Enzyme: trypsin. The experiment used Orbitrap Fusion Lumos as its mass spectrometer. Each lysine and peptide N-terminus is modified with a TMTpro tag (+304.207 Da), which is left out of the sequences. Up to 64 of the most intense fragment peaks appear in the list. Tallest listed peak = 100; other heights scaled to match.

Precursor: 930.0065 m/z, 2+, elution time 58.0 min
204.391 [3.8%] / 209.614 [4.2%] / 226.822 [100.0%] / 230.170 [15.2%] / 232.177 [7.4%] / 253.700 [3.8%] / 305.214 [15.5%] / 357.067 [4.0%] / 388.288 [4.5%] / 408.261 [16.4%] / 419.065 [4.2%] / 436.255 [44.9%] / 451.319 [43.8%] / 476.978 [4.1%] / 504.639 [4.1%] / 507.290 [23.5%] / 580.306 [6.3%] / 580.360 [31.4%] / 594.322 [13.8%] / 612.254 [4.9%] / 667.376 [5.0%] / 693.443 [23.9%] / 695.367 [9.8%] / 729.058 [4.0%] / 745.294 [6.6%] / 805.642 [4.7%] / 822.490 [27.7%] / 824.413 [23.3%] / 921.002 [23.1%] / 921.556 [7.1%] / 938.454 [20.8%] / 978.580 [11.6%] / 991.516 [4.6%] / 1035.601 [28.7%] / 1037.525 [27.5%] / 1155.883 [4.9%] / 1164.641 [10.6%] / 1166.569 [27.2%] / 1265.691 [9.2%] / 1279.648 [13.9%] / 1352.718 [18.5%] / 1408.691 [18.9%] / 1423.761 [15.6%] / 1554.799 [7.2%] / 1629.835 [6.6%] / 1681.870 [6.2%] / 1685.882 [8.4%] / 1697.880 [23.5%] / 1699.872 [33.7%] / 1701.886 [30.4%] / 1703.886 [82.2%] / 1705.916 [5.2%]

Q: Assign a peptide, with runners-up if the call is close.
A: MASTEGGVEIEK (99%)

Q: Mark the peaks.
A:
y1 451.319
y2 580.360
y3 693.443
y4 822.490
y5 921.556
y6 978.580
y7 1035.601
y8 1164.641
y9 1265.691
y10 1352.718
y11 1423.761
b1 436.255
b2 507.290
b3 594.322
b4 695.367
b5 824.413
b7 938.454
b8 1037.525
b9 1166.569
b10 1279.648
b11 1408.691
a1 408.261
a4 667.376
p-H2O++ 921.002
intact tag 305.214

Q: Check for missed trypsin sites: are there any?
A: No, none.